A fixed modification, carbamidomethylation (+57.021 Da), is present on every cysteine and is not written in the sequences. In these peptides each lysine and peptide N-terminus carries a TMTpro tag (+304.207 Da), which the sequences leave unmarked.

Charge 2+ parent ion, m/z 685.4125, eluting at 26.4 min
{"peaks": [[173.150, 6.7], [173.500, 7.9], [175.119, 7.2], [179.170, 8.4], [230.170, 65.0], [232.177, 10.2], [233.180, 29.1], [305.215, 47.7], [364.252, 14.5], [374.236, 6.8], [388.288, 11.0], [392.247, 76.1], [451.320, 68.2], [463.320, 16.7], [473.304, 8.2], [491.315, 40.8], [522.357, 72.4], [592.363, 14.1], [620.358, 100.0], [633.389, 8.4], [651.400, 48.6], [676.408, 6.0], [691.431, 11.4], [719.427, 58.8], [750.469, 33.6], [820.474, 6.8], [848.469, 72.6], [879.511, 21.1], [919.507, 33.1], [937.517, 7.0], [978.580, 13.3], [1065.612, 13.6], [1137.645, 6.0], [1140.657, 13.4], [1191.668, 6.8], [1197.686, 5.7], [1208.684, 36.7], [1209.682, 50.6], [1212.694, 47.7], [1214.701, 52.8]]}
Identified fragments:
451.320 → y1 +K
522.357 → y2 +A
651.400 → y3 +E
750.469 → y4 +V
879.511 → y5 +E
978.580 → y6 +V
392.247 → b1 +S
491.315 → b2 +V
620.358 → b3 +E
719.427 → b4 +V
848.469 → b5 +E
919.507 → b6 +A
633.389 → y3-H2O
473.304 → b2-H2O
364.252 → a1
463.320 → a2
592.363 → a3
691.431 → a4
820.474 → a5
676.408 → parent-H2O²⁺
305.215 → whole tag
Candidate: SVEVEAK
ID confidence: very high, 99%
Other contenders: none in contention
Elemental formula: C48[13C]14H106N10[15N]4O19
Precursor mass error: -0.4 ppm
Cleavages seen: 6 of 6
Protein: Gamma-aminobutyric acid receptor subunit delta (Gabrd, P18506)
Location: 393-399
Precursor neutral mass: 1368.810 Da

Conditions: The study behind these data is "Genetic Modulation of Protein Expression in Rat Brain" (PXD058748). Sample source (organism): Rattus norvegicus. Sample details: material: whole brain. Proteolysis was carried out with trypsin. Instrument and fragmentation method: Orbitrap Fusion, HCD.